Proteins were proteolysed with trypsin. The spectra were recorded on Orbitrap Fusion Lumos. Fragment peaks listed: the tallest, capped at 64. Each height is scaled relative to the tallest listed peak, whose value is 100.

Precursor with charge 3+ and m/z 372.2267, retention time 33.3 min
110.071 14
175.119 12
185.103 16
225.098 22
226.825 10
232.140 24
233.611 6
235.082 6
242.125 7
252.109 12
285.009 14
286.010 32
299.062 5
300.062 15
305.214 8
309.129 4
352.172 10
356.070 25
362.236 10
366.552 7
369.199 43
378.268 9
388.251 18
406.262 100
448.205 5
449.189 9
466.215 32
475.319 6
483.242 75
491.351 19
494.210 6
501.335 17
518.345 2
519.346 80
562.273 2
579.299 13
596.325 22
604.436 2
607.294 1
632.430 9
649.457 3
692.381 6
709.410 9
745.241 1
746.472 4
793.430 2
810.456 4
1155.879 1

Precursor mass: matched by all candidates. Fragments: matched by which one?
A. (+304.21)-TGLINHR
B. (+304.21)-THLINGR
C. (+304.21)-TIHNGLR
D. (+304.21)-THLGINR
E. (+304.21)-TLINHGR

Answer: E

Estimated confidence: 99%
Annotated peaks:
  110.071 imm. H
  175.119 y1
  185.103 y3(2+)
  232.140 y2
  233.611 y4-NH3(2+)
  242.125 y4(2+)
  252.109 int. NH
  305.214 intact tag
  309.129 int. NHG
  352.172 y3-NH3
  366.552 precursor-NH3(3+)
  369.199 y3
  378.268 a1
  406.262 b1
  466.215 y4-NH3
  483.242 y4
  491.351 a2
  501.335 b2-H2O
  519.346 b2
  579.299 y5-NH3
  596.325 y5
  604.436 a3
  632.430 b3
  692.381 y6-NH3
  709.410 y6
  746.472 b4